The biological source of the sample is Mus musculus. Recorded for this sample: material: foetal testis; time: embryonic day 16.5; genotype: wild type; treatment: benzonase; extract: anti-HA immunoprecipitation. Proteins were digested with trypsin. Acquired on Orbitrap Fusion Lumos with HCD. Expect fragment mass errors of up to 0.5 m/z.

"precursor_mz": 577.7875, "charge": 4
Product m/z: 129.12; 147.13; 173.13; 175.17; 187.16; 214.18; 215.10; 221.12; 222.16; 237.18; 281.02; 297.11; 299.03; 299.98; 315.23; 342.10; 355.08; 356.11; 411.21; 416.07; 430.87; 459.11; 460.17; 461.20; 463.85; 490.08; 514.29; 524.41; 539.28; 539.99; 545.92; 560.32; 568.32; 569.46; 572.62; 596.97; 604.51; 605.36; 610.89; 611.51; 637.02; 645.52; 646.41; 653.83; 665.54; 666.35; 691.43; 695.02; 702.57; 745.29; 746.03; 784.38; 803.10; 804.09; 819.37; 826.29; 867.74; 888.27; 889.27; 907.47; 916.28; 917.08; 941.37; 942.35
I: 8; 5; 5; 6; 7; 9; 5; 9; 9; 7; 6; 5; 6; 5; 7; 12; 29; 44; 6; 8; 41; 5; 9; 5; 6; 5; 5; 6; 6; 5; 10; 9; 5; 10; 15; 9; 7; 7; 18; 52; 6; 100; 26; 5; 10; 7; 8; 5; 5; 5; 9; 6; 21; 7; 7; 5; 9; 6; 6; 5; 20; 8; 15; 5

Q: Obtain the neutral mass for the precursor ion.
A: By the relation M = (m/z − 1.00728) × 4, M is 2307.121 Da.

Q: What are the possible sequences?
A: VNTYPEDSLPDEEKSSTIKR
Conf.: near certain

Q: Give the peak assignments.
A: y11(2+) (645.52), y11(3+) (430.87), y14(2+) (803.10), y16(2+) (916.28), y17(3+) (665.54), b4-18 (460.17), y10(2+) (596.97), y15(2+) (867.74), b2 (214.18), y6 (691.43), b3 (315.23), y5 (604.51), y1 (175.17), b3-18 (297.11)

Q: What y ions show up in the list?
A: y1, y5, y6, y10, y11, y14, y15, y16 and y17.

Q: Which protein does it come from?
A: Mitogen-activated protein kinase kinase kinase kinase 5 (Map4k5, Q8BPM2), residues 398 to 417.

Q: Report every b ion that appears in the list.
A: b2 and b3.